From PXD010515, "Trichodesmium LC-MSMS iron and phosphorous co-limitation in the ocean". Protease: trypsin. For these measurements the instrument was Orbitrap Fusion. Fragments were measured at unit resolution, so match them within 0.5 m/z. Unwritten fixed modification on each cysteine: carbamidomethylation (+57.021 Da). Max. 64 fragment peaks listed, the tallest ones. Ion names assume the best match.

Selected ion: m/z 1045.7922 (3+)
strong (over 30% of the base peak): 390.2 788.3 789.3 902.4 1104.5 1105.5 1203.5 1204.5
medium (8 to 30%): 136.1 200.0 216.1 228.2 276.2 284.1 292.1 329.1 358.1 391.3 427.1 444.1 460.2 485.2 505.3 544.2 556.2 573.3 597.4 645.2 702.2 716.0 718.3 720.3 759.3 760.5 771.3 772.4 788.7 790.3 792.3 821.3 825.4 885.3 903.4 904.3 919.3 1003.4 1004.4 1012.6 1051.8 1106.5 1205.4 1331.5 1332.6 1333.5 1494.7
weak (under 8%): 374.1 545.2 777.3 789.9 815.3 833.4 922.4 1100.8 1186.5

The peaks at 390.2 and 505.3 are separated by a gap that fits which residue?
With a residue mass of 115.0, aspartate (D) matches the gap of 115.1.

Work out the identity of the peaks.
  788.3 y6
  1104.5 y9
  1105.5 y9 13C
  1203.5 y10
  902.4 y7
  390.2 y3
  1204.5 y10 13C
  903.4 y7 13C
  1003.4 y8
  573.3 b5
  216.1 b2
  821.3 b16^2
  505.3 y4
  136.1 imm(Y)
  1331.5 y11
  444.1 b4
  556.2 b5-NH3
  1332.6 y11 13C
  759.3 b7-H2O
  771.3 y6-NH3
  427.1 b4-NH3
  1494.7 y12
  391.3 y3 13C
  720.3 b6
  885.3 y7-NH3
  329.1 b3
  276.2 y2
  1186.5 y10-NH3
  777.3 b7

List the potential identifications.
TNLDEFGMGSSTENSAYQVTTNPWDNTR [almost certain]

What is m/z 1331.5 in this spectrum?
Peak at m/z 1331.5, assigned y11: the last 11 residues (QVTTNPWDNTR), charge 1+.

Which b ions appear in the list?
b2, b3, b4, b5, b6, b7 and b16.

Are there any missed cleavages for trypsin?
No missed cleavages.